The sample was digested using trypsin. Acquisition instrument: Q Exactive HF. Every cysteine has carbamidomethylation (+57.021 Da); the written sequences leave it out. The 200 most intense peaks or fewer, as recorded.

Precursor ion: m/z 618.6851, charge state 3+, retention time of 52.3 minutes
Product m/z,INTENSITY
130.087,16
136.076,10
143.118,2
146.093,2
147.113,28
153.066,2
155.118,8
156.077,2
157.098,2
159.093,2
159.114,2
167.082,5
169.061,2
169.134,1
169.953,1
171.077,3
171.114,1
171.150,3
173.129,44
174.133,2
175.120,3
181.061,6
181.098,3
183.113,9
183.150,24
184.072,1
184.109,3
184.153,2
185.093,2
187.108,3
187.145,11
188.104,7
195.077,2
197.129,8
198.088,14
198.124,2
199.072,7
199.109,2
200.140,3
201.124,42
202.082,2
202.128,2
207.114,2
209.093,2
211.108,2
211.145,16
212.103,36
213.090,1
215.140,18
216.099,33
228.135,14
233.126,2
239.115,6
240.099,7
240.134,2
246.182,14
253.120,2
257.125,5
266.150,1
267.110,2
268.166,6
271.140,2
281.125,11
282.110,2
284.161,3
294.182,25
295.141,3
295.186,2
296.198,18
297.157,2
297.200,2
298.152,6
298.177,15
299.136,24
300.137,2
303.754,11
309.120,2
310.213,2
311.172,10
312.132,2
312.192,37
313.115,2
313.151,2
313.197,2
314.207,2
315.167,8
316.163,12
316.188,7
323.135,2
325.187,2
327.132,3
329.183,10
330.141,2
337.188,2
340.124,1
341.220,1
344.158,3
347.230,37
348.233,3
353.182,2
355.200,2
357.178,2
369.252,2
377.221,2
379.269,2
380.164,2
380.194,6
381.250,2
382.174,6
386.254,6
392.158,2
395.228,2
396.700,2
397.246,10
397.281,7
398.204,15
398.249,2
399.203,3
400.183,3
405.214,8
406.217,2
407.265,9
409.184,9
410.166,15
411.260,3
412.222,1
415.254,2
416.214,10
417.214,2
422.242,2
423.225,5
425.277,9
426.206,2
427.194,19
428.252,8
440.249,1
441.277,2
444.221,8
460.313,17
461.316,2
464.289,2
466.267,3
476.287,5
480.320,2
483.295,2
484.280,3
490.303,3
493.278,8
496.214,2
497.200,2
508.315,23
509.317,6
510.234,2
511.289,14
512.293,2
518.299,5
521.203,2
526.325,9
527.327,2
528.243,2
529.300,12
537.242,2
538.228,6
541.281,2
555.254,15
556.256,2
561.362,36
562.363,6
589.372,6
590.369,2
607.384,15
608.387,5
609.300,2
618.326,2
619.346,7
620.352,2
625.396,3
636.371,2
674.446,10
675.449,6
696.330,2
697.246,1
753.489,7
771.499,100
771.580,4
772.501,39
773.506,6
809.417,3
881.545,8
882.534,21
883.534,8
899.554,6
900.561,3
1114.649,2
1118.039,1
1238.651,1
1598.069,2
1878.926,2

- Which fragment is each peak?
  - y1 +K, 147.113
- y2 +V, 246.182
- y3 +T, 347.230
- y4 +I, 460.313
- y5 +T, 561.362
- y6 +L, 674.446
- y7 +P, 771.499
- y7++, 386.254
- y8 +Q, 899.554
- y10 +SQ, 1114.649
- b2 +LS, 201.124
- b3 +I, 314.207
- b4 +N, 428.252
- b5 +T, 529.300
- y1-NH3, 130.087
- y7-H2O, 753.489
- y8-H2O, 881.545
- y8-NH3, 882.534
- y8-H2O++, 441.277
- b2-H2O, 183.113
- b3-H2O, 296.198
- b5-H2O, 511.289
- b8-H2O, 809.417
- a2, 173.129
- internal-PNS-H2O, 281.125
- internal-PLT-H2O, 294.182
- internal-NTP-H2O, 295.141
- internal-SIN-H2O, 297.157
- internal-TIT-H2O, 298.177
- internal-PNS, 299.136
- internal-INT-H2O, 311.172
- internal-NSQ-H2O, 312.132
- internal-PLT, 312.192
- internal-NTP, 313.151
- internal-SIN, 315.167
- internal-TIT, 316.188
- internal-INT, 329.183
- internal-NSQ, 330.141
- internal-SQQ, 344.158
- internal-TPNS, 400.183
- internal-TITV, 415.254
- internal-SINT, 416.214
- internal-PLTI, 425.277
- internal-NTPN, 427.194
- internal-QPLT, 440.249
- internal-PLTIT, 526.325
- internal-PNSQQ, 555.254
- internal-PLTITV, 625.396
- a2 M+1, 174.133
- b2 M+1, 202.128
- internal-PLT-H2O M+1, 295.186
- b3-H2O M+1, 297.200
- internal-PNS M+1, 300.137
- internal-PLT M+1, 313.197
- y3 M+1, 348.233
- internal-SINT M+1, 417.214
- y4 M+1, 461.316
- b5-H2O M+1, 512.293
- internal-PLTIT M+1, 527.327
- internal-PNSQQ M+1, 556.256
- y5 M+1, 562.363
- y6 M+1, 675.449
- y7 M+1, 772.501
- y7 M+2, 773.506
- y8-NH3 M+1, 883.534
- y8 M+1, 900.561

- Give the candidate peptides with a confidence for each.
  LSINTPNSQQPLTITVK 0.99

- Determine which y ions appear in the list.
  y1, y2, y3, y4, y5, y6, y7, y8 and y10.

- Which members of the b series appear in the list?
  b2, b3, b4 and b5.